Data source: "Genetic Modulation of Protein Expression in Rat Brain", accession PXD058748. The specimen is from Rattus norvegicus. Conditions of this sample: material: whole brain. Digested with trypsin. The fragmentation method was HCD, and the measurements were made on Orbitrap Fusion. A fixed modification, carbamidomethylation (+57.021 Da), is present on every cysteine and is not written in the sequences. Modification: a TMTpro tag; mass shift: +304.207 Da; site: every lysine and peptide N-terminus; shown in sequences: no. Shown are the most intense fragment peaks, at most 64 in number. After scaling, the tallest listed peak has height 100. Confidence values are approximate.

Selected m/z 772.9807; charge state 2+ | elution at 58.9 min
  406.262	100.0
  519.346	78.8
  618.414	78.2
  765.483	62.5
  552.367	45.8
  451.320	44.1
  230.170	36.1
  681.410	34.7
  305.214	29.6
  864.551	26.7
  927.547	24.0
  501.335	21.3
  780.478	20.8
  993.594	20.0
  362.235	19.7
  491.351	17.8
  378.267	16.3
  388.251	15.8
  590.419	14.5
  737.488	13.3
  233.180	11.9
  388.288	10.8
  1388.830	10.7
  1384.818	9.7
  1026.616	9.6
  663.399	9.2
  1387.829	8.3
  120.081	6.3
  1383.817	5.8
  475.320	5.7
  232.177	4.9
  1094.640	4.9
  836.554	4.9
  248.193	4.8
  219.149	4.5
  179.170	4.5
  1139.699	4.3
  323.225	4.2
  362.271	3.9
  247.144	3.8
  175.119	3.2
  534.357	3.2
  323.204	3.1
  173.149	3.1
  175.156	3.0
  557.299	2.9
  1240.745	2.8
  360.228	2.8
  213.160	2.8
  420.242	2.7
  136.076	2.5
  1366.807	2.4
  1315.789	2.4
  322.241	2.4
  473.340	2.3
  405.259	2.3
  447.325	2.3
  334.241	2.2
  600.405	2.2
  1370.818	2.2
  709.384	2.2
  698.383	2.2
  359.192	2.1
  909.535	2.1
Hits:
1) TLVFVETK | toss-up
2) TIVFVETK | toss-up
The I/L forms fit the peaks equally well.
Fragment matches (top candidate):
451.320,y1
552.367,y2
681.410,y3
780.478,y4
927.547,y5
1026.616,y6
1139.699,y7
406.262,b1
519.346,b2
618.414,b3
765.483,b4
864.551,b5
993.594,b6
1094.640,b7
534.357,y2-H2O
663.399,y3-H2O
909.535,y5-H2O
501.335,b2-H2O
600.405,b3-H2O
378.267,a1
491.351,a2
590.419,a3
737.488,a4
836.554,a5
213.160,LV internal
219.149,VF-CO internal
247.144,VF internal
360.228,LVF internal
120.081,Imm-F
305.214,cleaved tag